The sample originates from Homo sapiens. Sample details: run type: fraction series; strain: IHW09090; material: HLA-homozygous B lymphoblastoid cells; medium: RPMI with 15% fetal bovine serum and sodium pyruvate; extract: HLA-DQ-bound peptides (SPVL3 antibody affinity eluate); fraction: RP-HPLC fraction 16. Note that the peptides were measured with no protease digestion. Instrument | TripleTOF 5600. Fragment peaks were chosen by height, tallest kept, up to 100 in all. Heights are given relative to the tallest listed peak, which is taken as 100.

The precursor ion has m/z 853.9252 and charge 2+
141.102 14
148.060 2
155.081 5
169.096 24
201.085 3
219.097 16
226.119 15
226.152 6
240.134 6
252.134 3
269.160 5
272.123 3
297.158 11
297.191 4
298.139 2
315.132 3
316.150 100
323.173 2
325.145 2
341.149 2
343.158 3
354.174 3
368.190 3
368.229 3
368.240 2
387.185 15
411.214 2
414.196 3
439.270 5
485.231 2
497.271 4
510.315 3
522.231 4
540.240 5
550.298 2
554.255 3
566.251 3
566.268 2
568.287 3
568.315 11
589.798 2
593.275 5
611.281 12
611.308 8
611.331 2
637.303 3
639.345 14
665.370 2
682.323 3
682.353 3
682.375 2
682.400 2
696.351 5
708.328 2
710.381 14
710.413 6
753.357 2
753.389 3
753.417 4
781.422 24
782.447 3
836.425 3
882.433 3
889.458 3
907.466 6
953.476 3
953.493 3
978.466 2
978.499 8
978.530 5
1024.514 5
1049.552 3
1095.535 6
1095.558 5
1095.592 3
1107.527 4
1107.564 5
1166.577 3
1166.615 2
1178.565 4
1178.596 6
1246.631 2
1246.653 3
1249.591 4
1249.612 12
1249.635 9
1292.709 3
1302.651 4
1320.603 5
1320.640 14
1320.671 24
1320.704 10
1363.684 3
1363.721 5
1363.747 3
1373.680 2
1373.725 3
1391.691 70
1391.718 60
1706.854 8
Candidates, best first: {"GPAAGGEAPKAAEAAAAPAE": 0.99}
Modified residues: none
Elemental formula: C72H115N21O27
Precursor error: +5.1 ppm
Bond coverage: 17 of 19
Protein: Brain acid soluble protein 1 (BASP1, P80723)
Observed mass: 1705.836 Da
Residues whose order the peaks leave open: G1-P2, G6-E7
Fragment assignments: internal-PA-CO 141.102, y1 148.060, b2 155.081, internal-PA 169.096, y2-H2O 201.085, y2 219.097, b3 226.119, internal-PAA 240.134, a4 269.160, internal-AAE 272.123, b4 297.158, internal-APK 297.191, y3-H2O 298.139, internal-AGGE 315.132, y3 316.150, internal-AAEA 343.158, b5 354.174, internal-APKA 368.229, y4 387.185, internal-PKAAE 497.271, b7-H2O 522.231, b7 540.240, b14 2+ 589.798, b8-H2O 593.275, b8 611.281, b17 2+ 696.351, b9 708.328, b10 836.425, b11-H2O 889.458, b11 907.466, b12 978.499, b13 1107.527, b14 1178.565, b15 1249.612, b16-H2O 1302.651, b16 1320.640, b17-H2O 1373.680, b17 1391.691